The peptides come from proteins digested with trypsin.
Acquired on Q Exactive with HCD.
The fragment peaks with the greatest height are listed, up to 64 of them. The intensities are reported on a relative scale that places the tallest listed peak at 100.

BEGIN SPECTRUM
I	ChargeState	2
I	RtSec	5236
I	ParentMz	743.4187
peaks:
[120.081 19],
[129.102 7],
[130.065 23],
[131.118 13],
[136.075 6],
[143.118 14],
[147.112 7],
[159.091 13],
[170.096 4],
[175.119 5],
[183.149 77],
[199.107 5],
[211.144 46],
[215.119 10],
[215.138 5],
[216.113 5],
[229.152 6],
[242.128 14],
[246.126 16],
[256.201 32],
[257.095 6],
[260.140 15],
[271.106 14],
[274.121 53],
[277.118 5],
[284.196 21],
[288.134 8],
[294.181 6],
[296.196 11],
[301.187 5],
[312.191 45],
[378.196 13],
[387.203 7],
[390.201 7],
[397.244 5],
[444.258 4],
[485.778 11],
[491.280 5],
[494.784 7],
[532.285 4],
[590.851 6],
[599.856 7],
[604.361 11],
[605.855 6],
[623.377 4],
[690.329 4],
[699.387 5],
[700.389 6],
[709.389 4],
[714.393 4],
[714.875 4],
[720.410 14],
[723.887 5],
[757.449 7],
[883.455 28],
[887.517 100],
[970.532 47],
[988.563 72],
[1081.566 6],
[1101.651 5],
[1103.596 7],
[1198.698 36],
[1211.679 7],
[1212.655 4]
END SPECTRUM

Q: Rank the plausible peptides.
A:
1. WTPITPSVIISGSK - 99%

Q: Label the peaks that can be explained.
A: 887.517 -> y(9), 988.563 -> y(10), 312.191 -> internal TPI, 1198.698 -> y(12), 260.140 -> a(2), 378.196 -> y(4), 159.091 -> imm W, 604.361 -> y(6), 485.778 -> y(10)-H2O^2+, 288.134 -> b(2), 599.856 -> y(12)^2+, 129.102 -> y(1)-H2O, 494.784 -> y(10)^2+, 147.112 -> y(1), 294.181 -> internal TPI-H2O, 590.851 -> y(12)-H2O^2+, 397.244 -> internal PSVI, 491.280 -> y(5), 1101.651 -> y(11), 444.258 -> y(9)^2+